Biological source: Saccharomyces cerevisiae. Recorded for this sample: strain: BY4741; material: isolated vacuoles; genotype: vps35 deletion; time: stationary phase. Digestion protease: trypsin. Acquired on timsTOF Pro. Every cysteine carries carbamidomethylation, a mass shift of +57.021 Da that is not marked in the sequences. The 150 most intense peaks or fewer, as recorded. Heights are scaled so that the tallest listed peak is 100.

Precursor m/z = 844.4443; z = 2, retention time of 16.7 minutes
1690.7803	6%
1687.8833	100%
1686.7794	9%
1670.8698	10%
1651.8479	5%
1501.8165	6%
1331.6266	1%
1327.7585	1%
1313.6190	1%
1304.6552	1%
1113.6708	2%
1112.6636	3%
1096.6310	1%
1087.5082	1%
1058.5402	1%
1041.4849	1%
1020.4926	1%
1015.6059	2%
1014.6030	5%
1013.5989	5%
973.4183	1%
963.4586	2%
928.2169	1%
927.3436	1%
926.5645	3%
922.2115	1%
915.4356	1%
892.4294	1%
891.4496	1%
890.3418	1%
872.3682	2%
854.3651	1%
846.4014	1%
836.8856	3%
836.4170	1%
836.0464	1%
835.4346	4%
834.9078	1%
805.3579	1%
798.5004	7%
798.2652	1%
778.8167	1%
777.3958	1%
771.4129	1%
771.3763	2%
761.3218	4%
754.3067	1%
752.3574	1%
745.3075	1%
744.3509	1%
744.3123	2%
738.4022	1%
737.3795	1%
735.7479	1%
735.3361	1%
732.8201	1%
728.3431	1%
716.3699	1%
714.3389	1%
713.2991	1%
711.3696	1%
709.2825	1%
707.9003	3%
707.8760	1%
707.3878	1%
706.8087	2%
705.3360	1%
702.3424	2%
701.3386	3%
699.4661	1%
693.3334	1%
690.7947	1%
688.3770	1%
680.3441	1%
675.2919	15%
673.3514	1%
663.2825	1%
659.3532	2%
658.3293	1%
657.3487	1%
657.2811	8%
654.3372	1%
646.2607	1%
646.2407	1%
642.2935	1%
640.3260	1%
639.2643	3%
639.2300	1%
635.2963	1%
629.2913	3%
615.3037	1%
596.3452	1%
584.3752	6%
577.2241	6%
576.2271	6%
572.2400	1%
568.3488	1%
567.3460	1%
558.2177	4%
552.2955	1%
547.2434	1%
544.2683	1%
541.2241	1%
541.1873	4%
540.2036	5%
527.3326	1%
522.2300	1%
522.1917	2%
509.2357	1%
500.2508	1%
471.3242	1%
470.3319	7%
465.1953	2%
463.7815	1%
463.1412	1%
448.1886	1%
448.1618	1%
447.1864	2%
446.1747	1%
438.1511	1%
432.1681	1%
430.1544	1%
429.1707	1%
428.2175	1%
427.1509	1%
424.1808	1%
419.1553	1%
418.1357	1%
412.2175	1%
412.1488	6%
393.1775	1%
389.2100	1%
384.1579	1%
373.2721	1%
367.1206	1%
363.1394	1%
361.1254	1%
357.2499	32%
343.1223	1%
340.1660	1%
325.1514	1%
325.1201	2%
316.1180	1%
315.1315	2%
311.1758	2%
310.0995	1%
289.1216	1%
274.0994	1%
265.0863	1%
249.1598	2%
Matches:
#1 EGSSSQVSQTLNIPIK (very high)
Modified residues: none
Calculated mass: 1686.8788 Da
Precursor neutral mass: 1686.874 Da
Order taken from the database: E1-G2, T10-L11, P14-K16
Fragment matches: 357.2499 is y3 | 470.3319 is y4 | 584.3752 is y5 | 798.5004 is y7 | 926.5645 is y8 | 463.7815 is y8^2 | 1013.5989 is y9 | 1112.6636 is y10 | 1327.7585 is y12 | 707.9003 is y13^2 | 1501.8165 is y14 | 274.0994 is b3 | 448.1618 is b5 | 576.2271 is b6 | 675.2919 is b7 | 567.3460 is y5-17 | 771.4129 is y15-17^2 | 343.1223 is b4-18 | 430.1544 is b5-18 | 558.2177 is b6-18 | 657.2811 is b7-18 | 744.3123 is b8-18 | 872.3682 is b9-18 | 973.4183 is b10-18 | 1313.6190 is b13-18 | 835.4346 is parent-18^2 | 1687.8833 is parent | 1014.6030 is y9 iso1 | 1015.6059 is y9 iso2 | 1113.6708 is y10 iso1